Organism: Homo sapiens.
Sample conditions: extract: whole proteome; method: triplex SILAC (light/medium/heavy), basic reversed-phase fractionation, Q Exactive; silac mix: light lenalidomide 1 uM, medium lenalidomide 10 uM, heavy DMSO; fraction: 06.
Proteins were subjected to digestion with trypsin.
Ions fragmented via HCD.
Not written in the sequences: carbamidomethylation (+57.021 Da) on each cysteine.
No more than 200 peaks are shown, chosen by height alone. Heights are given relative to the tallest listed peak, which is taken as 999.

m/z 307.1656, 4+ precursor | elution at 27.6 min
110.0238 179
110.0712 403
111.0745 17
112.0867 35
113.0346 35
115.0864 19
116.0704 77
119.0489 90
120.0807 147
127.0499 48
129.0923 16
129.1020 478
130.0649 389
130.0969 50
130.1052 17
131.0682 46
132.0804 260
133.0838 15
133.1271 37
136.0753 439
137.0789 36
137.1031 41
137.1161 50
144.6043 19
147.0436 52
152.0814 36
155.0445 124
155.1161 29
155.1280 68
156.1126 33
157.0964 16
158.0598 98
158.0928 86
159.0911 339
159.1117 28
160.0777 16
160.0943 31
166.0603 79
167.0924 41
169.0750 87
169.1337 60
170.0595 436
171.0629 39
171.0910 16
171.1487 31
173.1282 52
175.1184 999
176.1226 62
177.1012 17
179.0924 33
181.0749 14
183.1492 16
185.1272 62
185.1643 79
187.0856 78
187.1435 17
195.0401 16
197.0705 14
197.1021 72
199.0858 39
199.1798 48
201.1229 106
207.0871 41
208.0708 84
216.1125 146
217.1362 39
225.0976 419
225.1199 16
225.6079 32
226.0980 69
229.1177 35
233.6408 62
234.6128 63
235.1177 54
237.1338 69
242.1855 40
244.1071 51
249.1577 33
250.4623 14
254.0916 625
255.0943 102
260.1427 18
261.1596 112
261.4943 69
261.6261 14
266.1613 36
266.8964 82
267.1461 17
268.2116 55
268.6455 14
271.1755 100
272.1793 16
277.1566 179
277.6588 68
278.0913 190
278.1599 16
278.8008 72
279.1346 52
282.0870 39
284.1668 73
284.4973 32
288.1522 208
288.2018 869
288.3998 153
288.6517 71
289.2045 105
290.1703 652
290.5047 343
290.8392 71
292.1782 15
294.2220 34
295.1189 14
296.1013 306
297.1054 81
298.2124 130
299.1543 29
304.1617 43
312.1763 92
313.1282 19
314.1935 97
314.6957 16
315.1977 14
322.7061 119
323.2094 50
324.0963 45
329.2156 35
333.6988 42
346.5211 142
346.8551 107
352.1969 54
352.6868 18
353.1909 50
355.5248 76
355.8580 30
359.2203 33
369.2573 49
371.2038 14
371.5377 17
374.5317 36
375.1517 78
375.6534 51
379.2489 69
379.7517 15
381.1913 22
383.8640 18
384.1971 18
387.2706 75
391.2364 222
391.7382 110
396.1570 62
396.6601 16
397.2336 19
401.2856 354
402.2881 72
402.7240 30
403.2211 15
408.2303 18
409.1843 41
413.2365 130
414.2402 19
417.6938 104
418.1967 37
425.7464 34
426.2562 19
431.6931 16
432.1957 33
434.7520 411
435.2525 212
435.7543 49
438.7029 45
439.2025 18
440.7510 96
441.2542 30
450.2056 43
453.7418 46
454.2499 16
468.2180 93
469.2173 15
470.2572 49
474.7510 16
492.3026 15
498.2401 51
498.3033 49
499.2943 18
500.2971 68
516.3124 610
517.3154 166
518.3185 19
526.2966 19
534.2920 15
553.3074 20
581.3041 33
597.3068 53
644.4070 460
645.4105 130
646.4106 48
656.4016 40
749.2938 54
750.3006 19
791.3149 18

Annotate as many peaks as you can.
- 175.12: y1+
- 288.20: y2+
- 144.60: y2++
- 401.29: y3+
- 516.31: y4+
- 644.41: y5+
- 322.71: y5++
- 391.24: y6++
- 261.16: y6+++
- 434.75: y7++
- 290.17: y7+++
- 352.20: y8+++
- 371.20: y9+++
- 158.09: y1-NH3+
- 271.18: y2-NH3+
- 498.30: y4-H2O+
- 314.19: y5-NH3++
- 425.75: y7-H2O++
- 155.04: b2-NH3+
- 197.10: SH-CO internal
- 201.12: DL-CO internal
- 207.09: SH-H2O internal
- 216.11: GW-CO internal
- 225.10: SH internal
- 229.12: DL internal
- 244.11: GW internal
- 266.16: HK internal
- 353.19: SHK internal
- 468.22: SHKD internal
- 110.07: immonium H
- 112.09: immonium R-NH3
- 159.09: immonium W
- 111.07: immonium H iso1
- 160.09: immonium W iso1
- 176.12: y1+ iso1
- 261.49: y6+++ iso1
- 272.18: y2-NH3+ iso1
- 289.20: y2+ iso1
- 290.50: y7+++ iso1
- 290.84: y7+++ iso2
- 314.70: y5-NH3++ iso1
- 315.20: y5-NH3++ iso2
- 323.21: y5++ iso1
- 371.54: y9+++ iso1
- 391.74: y6++ iso1
- 402.29: y3+ iso1
- 435.25: y7++ iso1
- 435.75: y7++ iso2
- 469.22: SHKD internal iso1
- 517.32: y4+ iso1
- 518.32: y4+ iso2
- 645.41: y5+ iso1
- 646.41: y5+ iso2

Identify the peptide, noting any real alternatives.
NGWSHKDLLR
Probability correct: 99%
Other contenders: nothing close